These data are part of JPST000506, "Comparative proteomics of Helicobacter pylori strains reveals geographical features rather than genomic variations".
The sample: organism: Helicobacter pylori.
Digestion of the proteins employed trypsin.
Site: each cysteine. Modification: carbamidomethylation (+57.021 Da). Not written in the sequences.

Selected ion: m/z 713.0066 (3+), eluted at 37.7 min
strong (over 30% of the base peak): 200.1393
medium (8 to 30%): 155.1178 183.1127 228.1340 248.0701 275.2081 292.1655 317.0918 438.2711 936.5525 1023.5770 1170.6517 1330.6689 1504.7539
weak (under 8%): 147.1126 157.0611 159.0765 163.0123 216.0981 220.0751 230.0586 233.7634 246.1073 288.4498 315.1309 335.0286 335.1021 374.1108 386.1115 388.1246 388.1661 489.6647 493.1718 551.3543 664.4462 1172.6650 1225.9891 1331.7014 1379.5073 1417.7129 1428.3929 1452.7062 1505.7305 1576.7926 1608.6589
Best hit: NICSSASSCFSGSQLIYKK (0.99)
PTMs: only the fixed ones
Precursor error: -0.0 ppm
Matched intensity: 75%
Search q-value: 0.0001
Order taken from the database: N1-I2, S4-A6, S8-C9, G12-L15
What each peak is:
* 147.1126 = y1
* 275.2081 = y2
* 438.2711 = y3
* 551.3543 = y4
* 936.5525 = y8
* 1023.5770 = y9
* 1170.6517 = y10
* 1417.7129 = y12
* 1504.7539 = y13
* 228.1340 = b2
* 388.1661 = b3
* 200.1393 = a2
* 159.0765 = SA internal
* 216.0981 = SQ internal
* 220.0751 = CS-CO internal
* 230.0586 = CS-H2O internal
* 246.1073 = SSA internal
* 248.0701 = CS internal
* 292.1655 = YK internal
* 317.0918 = CSS-H2O internal
* 335.1021 = CSS internal